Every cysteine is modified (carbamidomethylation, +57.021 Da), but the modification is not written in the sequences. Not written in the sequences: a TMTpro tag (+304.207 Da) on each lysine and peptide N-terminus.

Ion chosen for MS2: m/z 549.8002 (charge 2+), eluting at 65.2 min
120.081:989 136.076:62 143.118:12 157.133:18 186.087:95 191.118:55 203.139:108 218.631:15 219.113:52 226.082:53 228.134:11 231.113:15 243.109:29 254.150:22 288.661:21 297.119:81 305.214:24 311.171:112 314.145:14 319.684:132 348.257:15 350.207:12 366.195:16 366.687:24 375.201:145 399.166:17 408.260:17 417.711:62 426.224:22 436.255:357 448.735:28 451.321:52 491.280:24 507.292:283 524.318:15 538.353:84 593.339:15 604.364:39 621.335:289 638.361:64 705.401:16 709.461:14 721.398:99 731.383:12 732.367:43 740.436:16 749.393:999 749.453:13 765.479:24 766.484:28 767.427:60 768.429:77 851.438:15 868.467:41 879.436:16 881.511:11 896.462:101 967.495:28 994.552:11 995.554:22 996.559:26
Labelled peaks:
* 203.139 = y2 +AL
* 350.207 = y3 +F
* 436.255 = b1 +M
* 507.292 = b2 +A
* 621.335 = b3 +N
* 749.393 = b4 +Q
* 896.462 = b5 +F
* 967.495 = b6 +A
* 731.383 = b4-18
* 732.367 = b4-17
* 879.436 = b5-17
* 408.260 = a1
* 593.339 = a3
* 721.398 = a4
* 868.467 = a5
* 186.087 = internal-AN
* 191.118 = internal-FA-28
* 219.113 = internal-FA
* 243.109 = internal-NQ
* 314.145 = internal-ANQ
* 120.081 = imm(F)
* 305.214 = cleaved tag
Best candidate: MANQFAL (secure, 99%)
Modifications: only the fixed ones
Precursor error: -0.5 ppm
Intensity explained: 71%
Cleavages seen: 6 of 6
Source protein: Leucine-rich PPR motif-containing protein, mitochondrial (Lrpprc, Q6PB66)
Residues: 1242-1248
Cleavage: one end was not made by the enzyme
Residues whose order the peaks leave open: none

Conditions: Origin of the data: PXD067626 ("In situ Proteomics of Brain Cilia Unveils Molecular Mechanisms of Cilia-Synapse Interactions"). In terms of species, the sample is from Mus musculus. Recorded for this sample: extract: streptavidin-enriched biotinylated proteins; fraction: fraction 7. Cleaved with trypsin. Tandem mass spectra were obtained by HCD.